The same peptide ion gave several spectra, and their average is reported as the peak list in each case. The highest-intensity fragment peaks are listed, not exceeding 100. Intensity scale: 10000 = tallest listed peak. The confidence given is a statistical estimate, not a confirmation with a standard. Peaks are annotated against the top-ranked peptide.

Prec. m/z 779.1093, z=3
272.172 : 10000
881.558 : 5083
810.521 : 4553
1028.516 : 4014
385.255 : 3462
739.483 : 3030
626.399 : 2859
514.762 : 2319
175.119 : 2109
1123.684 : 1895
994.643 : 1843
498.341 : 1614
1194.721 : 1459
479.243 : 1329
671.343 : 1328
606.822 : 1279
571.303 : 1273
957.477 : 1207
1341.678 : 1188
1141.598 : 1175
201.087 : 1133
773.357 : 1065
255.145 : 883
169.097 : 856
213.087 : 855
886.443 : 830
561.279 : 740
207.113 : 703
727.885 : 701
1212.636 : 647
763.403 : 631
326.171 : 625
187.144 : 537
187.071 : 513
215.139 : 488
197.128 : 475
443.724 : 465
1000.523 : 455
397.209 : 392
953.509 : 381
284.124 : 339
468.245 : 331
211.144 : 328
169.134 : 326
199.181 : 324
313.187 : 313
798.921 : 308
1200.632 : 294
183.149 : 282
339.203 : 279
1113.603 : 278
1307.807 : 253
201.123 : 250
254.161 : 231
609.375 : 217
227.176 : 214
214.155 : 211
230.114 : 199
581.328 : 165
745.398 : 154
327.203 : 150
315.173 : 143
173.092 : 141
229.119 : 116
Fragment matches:
- 173.092: int(AE-28)
- 175.119: y1
- 183.149: int(LP-28)
- 199.181: int(LL-28)
- 201.087: int(AE)
- 201.123: int(DI-28)
- 211.144: int(LP)
- 213.087: int(PD)
- 227.176: int(LL)
- 229.119: int(DI)
- 254.161: y2-18
- 255.145: y2-17
- 272.172: y2
- 313.187: int(ALQ)
- 326.171: int(PDI)
- 327.203: int(AALA)
- 385.255: y3
- 397.209: int(PDIA)
- 443.724: b8(2+)
- 468.245: int(PDIAA)
- 479.243: b9(2+)
- 498.341: y4
- 514.762: b10(2+)
- 561.279: b5
- 571.303: b11(2+)
- 581.328: int(PDIAAL)
- 606.822: b12(2+)
- 609.375: y5-17
- 626.399: y5
- 671.343: b13(2+)
- 727.885: b14(2+)
- 739.483: y6
- 763.403: b15(2+)
- 773.357: b7
- 798.921: b16(2+)
- 810.521: y7
- 881.558: y8
- 886.443: b8
- 957.477: b9
- 994.643: y9
- 1000.523: a10
- 1028.516: b10
- 1113.603: a11
- 1123.684: y10
- 1141.598: b11
- 1194.721: y11
- 1212.636: b12
- 1307.807: y12
- 1341.678: b13
Best match: FGRAEPDIAALAELAALQLLPR
Reliability: 99%
Mods: none
Chemical formula: C106H175N29O30
Calculated mass: 2334.3060 Da
Explained intensity: 92%
Species: Escherichia coli
Order taken from the database: F1-E5, P6-D7

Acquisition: Derived from Escherichia coli. Fragmentation method: HCD.